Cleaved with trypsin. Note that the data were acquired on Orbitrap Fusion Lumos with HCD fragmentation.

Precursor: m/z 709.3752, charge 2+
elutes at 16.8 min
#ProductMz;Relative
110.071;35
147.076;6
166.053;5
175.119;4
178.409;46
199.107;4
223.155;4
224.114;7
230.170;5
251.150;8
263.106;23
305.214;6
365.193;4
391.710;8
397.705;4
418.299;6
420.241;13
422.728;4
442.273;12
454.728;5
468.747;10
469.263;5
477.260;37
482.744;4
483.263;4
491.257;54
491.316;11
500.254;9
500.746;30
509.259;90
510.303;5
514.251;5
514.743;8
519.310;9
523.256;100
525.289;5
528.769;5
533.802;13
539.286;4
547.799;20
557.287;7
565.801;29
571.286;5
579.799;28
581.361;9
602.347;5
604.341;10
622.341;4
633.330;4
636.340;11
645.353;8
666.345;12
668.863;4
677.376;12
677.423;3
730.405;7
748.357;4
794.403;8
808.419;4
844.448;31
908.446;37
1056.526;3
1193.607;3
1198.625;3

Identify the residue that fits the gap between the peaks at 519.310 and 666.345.
A difference of 147.035 is observed; it matches methionine (M) with oxidation, residue mass 147.035.

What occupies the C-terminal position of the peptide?
Q, that is, glutamine.

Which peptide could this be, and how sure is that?
[TMTpro]-DVM[Oxidation]QNHLLQ
Conf.: confident, 99%

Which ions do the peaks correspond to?
y1+ 147.076
y4+ 510.303
b1+ 420.241
b2+ 519.310
b3+ 666.345
b4+ 794.403
b5+ 908.446
b6++ 523.256
b7++ 579.799
b8++ 636.340
b3-CH4SO+ 602.347
b4-CH4SO+ 730.405
b5-CH4SO+ 844.448
b6-H2O++ 514.251
b6-NH3++ 514.743
b7-NH3++ 571.286
a2+ 491.316
prec-CH4SO++ 677.376
internal NHL 365.193
imm(H) 110.071
tag ion 305.214

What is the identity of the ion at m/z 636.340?
m/z 636.340 = b8++; the first 8 residues (DVMQNHLL), charge 2+.

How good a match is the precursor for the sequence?
Referenced to the computed m/z of 709.3751, the error is +0.2 ppm.

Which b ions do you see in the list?
b1, b2, b3, b4, b5, b6, b7 and b8.

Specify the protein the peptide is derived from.
Glucose-6-phosphate 1-dehydrogenase (G6PD, P11413), residues 258 to 266.